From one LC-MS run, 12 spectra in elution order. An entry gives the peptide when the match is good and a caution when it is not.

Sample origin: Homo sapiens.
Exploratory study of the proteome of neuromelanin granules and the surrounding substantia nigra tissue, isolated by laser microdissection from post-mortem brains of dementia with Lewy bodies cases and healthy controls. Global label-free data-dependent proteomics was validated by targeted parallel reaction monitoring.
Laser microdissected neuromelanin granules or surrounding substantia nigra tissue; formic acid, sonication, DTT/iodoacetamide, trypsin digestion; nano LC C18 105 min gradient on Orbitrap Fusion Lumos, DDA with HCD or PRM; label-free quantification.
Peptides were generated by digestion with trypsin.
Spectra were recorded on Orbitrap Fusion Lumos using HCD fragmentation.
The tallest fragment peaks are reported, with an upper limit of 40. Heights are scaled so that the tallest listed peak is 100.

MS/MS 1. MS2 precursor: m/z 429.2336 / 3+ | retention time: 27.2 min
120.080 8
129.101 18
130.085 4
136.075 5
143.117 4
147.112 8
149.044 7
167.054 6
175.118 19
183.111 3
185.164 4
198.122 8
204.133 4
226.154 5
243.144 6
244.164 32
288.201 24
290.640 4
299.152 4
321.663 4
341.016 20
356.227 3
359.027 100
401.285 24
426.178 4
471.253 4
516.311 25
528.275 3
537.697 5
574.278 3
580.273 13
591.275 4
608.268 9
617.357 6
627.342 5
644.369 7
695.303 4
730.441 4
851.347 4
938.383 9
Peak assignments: 175.118 = y1 +R; 288.201 = y2 +I; 401.285 = y3 +L; 516.311 = y4 +D; 644.369 = y5 +Q; 243.144 = b2 +(cam)-GK; 356.227 = b3 +L; 471.253 = b4 +D; 528.275 = b5 +G; 321.663 = b6 2+ +N; 627.342 = y5-NH3
Best match: (cam)-GKLDGNQDLIR
How sure: 0.65
Other contenders: GK(cam)LDGNQDLIR 0.05; something unlisted 0.30
Too few site-determining ions to place the modification firmly.

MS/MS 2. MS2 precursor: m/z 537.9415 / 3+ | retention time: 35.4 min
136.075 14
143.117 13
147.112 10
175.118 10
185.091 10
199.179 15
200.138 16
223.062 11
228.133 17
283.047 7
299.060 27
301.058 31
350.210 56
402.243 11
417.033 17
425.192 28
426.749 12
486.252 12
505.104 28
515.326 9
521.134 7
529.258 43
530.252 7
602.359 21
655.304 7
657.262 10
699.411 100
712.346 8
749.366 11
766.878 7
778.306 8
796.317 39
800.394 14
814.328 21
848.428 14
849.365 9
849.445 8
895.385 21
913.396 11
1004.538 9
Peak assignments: 175.118 = y1 +R; 402.243 = y3 +LN; 515.326 = y4 +I; 602.359 = y5 +S; 699.411 = y6 +P; 350.210 = y6 2+; 814.328 = b8; 913.396 = b9 +V; 796.317 = b8-H2O; 895.385 = b9-H2O; 185.091 = PS internal; 200.138 = LN-CO internal; 228.133 = LN internal
Best match: GTEH(cam)SGSTVPSILNR
How sure: 0.15
Other contenders: (cam)-GTEHSGSTVPSILNR 0.10; something unlisted 0.75
Too few site-determining ions to place the modification firmly.

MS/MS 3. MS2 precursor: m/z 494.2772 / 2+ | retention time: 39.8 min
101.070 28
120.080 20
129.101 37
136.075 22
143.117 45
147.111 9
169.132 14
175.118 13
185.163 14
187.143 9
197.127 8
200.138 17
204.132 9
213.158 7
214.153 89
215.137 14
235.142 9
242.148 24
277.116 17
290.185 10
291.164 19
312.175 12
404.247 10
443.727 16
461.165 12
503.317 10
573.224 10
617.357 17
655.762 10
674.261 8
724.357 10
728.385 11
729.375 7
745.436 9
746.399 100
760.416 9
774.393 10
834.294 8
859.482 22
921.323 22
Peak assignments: 147.111 = y1 +K; 204.132 = y2 +G; 291.164 = y3 +S; 404.247 = y4 +L; 503.317 = y5 +V; 617.357 = y6 +N; 746.399 = y7 +E; 859.482 = y8 +L; 242.148 = b2 +(cam)-AL; 129.101 = y1-H2O; 728.385 = y7-H2O; 729.375 = y7-NH3; 101.070 = a1; 214.153 = a2; 185.163 = VL-CO internal; 213.158 = VL internal
Best match: (cam)-ALENVLSGK
How sure: 0.75
Other contenders: something unlisted 0.25

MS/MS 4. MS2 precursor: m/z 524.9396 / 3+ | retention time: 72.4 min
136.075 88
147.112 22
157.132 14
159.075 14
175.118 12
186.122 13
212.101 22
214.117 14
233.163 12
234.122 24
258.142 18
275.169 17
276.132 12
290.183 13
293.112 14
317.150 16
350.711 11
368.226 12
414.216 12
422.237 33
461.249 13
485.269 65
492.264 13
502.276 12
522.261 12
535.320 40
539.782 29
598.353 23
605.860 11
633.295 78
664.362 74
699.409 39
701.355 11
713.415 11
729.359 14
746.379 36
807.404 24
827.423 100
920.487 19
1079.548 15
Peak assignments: 147.112 = y1 +K; 275.169 = y2 +Q; 422.237 = y3 +F; 535.320 = y4 +I; 664.362 = y5 +E; 827.423 = y6 +Y; 414.216 = y6 2+; 633.295 = b5; 317.150 = b5 2+; 746.379 = b6 +I; 258.142 = y2-NH3; 729.359 = b6-NH3; 234.122 = a2; 276.132 = FQ internal; 293.112 = YE internal; 485.269 = KDQI internal; 136.075 = imm. Y
Best match: (cam)-GFKDQIYEIFQK
How sure: 0.60
Other contenders: GFK(cam)DQIYEIFQK 0.05; something unlisted 0.35
Too few site-determining ions to place the modification firmly.

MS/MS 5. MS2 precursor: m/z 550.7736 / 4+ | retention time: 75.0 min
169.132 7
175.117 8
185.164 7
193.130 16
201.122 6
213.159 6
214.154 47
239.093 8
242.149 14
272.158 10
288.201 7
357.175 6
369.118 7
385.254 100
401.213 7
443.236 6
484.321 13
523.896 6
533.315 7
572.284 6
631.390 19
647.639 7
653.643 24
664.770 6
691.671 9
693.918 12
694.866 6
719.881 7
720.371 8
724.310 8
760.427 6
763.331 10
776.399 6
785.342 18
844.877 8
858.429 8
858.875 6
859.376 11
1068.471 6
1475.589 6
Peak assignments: 175.117 = y1 +R; 288.201 = y2 +L; 385.254 = y3 +P; 193.130 = y3 2+; 484.321 = y4 +V; 631.390 = y5 +F; 760.427 = y6 +E; 694.866 = y11 2+; 776.399 = y12 2+ +Y; 572.284 = y13 3+ +Y; 653.643 = y15 3+ +DE; 242.149 = b2 +(cam)-AL; 357.175 = b3 +D; 785.342 = b12 2+; 523.896 = b12 3+; 858.875 = b13 2+ +F; 214.154 = a2; 859.376 = b13 2+ 13C
Best match: (cam)-ALDEYYDKHFTEFVPLR
How sure: 0.65
Other contenders: something unlisted 0.35

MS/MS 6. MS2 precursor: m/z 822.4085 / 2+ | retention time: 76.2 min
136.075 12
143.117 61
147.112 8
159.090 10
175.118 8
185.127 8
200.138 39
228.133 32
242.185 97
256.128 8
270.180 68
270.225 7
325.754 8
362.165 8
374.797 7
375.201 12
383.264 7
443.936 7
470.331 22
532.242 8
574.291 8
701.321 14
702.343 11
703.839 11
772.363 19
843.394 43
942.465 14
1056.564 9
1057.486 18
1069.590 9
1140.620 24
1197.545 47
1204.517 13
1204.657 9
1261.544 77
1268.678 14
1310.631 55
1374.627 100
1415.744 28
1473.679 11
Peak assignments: 175.118 = y1 +R; 701.321 = y5; 772.363 = y6 +A; 843.394 = y7 +A; 942.465 = y8 +V; 1057.486 = y9 +D; 1204.517 = y10 +M(ox); 1261.544 = y11 +G; 1374.627 = y12 +I; 1473.679 = y13 +V; 270.180 = b2 +(cam)-IV; 383.264 = b3 +I; 702.343 = b6 +GM(ox)D; 1197.545 = y11-CH4SO; 1310.631 = y12-CH4SO; 143.117 = a1; 242.185 = a2; 136.075 = imm. Y
Best match: (cam)-IVIGM(ox)DVAASEFYR
How sure: 0.70
Other contenders: something unlisted 0.30

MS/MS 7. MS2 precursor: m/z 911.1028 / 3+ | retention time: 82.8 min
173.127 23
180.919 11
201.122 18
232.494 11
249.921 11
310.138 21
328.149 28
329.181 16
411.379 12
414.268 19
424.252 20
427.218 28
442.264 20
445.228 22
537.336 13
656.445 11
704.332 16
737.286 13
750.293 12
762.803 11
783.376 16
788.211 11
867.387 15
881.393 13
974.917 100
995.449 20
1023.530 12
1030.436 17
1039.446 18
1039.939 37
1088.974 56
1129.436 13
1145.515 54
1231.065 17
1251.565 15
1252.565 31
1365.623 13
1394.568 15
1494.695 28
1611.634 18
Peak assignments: 1394.568 = y12; 974.917 = y17 2+; 1039.446 = y18 2+ +E; 1088.974 = y19 2+ +V; 1145.515 = y20 2+ +I; 201.122 = b2 +TV; 329.181 = b4 +AG; 442.264 = b5 +I; 1030.436 = y18-H2O 2+; 424.252 = b5-H2O; 537.336 = b6-H2O; 173.127 = a2; 414.268 = a5; 1039.939 = y18 2+ 13C
Best match: TVAGIIVEPIQSEGGDNH(cam)ASDDFFR
How sure: 0.20
Other contenders: TVAGIIVEPIQSEGGD(cam)NHASDDFFR 0.05; TVAGIIVEPIQSEGGDNHASD(cam)DFFR 0.05; TVAGIIVEPIQSEGGDNHASDD(cam)FFR 0.05; something unlisted 0.65
Too few site-determining ions to place the modification firmly.

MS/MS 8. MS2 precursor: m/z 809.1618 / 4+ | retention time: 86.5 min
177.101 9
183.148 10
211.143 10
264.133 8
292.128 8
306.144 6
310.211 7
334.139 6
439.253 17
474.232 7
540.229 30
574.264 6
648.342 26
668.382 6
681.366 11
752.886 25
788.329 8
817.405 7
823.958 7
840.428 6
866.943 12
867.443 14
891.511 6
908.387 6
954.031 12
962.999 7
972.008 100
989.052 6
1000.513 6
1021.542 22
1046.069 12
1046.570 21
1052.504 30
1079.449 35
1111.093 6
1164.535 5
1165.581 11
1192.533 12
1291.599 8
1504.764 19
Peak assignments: 668.382 = y5; 840.428 = y7 +GD; 1052.504 = y9 +PD; 1165.581 = y10 +L; 1504.764 = y13 +PEI; 752.886 = y13 2+; 817.405 = y14 2+ +E; 866.943 = y15 2+ +V; 972.008 = y17 2+ +PI; 648.342 = y17 3+; 1021.542 = y18 2+ +V; 681.366 = y18 3+; 292.128 = b2 +(cam)-YA; 908.387 = b7; 1079.449 = b9 +NG; 1192.533 = b10 +I; 1291.599 = b11 +V; 962.999 = y17-H2O 2+; 474.232 = b4-H2O; 264.133 = a2; 1164.535 = a10; 183.148 = PI-CO internal; 211.143 = PI internal; 310.211 = IVP internal; 439.253 = PIVE internal; 867.443 = y15 2+ 13C
Best match: (cam)-YASIC(cam)QQNGIVPIVEPEILPDGDHDLKR
How sure: 0.35
Other contenders: something unlisted 0.65

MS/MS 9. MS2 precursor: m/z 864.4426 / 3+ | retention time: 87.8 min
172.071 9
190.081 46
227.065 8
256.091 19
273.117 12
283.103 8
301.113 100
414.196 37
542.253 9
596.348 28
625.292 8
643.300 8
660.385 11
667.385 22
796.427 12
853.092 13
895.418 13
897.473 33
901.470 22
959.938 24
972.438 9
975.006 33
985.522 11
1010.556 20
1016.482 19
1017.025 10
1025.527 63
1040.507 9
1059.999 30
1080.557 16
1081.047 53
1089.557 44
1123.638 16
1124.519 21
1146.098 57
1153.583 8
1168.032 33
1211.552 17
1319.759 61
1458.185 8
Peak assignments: 596.348 = y5; 667.385 = y6 +A; 796.427 = y7 +E; 897.473 = y8 +T; 1010.556 = y9 +L; 1123.638 = y10 +L; 1319.759 = y12 +PV; 660.385 = y12 2+; 901.470 = y16 2+; 975.006 = y17 2+ +F; 1025.527 = y18 2+ +T; 1089.557 = y19 2+ +Q; 1146.098 = y20 2+ +L; 301.113 = b2 +(cam)-DQ; 414.196 = b3 +L; 542.253 = b4 +Q; 643.300 = b5 +T; 1080.557 = y19-H2O 2+; 1081.047 = y19-NH3 2+; 283.103 = b2-H2O; 625.292 = b5-H2O; 273.117 = a2
Best match: (cam)-DQLQTFSEEHPVLLTEAPLNPR
How sure: 0.65
Other contenders: D(cam)QLQTFSEEHPVLLTEAPLNPR 0.05; something unlisted 0.30
Too few site-determining ions to place the modification firmly.

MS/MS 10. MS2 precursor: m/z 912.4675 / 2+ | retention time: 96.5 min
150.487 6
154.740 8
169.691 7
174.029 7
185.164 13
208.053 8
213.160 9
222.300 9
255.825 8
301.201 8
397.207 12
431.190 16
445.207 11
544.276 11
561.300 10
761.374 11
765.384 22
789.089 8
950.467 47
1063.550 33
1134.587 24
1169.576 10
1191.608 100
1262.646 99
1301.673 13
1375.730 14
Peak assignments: 561.300 = y4; 765.384 = y6 +GF; 950.467 = y8 +NA; 1063.550 = y9 +L; 1134.587 = y10 +A; 1191.608 = y11 +G; 1262.646 = y12 +A; 1375.730 = y13 +L; 761.374 = b8; 431.190 = b4-H2O; 544.276 = b5-H2O
Best match: VDFSLAGALNAGFK(fo)ETR
How sure: 0.90
Precursor error: -0.5 ppm; Explained intensity: 74%

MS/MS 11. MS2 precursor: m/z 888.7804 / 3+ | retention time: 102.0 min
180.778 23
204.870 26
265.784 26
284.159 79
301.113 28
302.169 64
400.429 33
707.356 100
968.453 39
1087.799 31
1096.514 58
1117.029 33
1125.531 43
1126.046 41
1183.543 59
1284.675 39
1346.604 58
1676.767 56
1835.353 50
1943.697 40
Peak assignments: 707.356 = y6; 1096.514 = y9 +PEY; 1183.543 = y10 +S; 1346.604 = y11 +Y; 968.453 = y16 2+; 1125.531 = y19 2+ +NSL; 302.169 = b3 +STL; 1117.029 = y19-NH3 2+; 284.159 = b3-H2O
Best match: STLINSLFLTDLYSPEYPGPSH(cam)R
How sure: 0.35
Other contenders: something unlisted 0.65

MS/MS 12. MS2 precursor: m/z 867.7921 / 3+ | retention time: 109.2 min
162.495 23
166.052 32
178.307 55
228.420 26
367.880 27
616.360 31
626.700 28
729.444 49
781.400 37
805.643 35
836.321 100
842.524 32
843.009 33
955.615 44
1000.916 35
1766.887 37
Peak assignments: 616.360 = y5; 729.444 = y6 +I; 842.524 = y7 +I; 955.615 = y8 +L
Best match: VATAQDDITGDGTTSNVLIIGE(cam)LLK
How sure: 0.35
Other contenders: something unlisted 0.65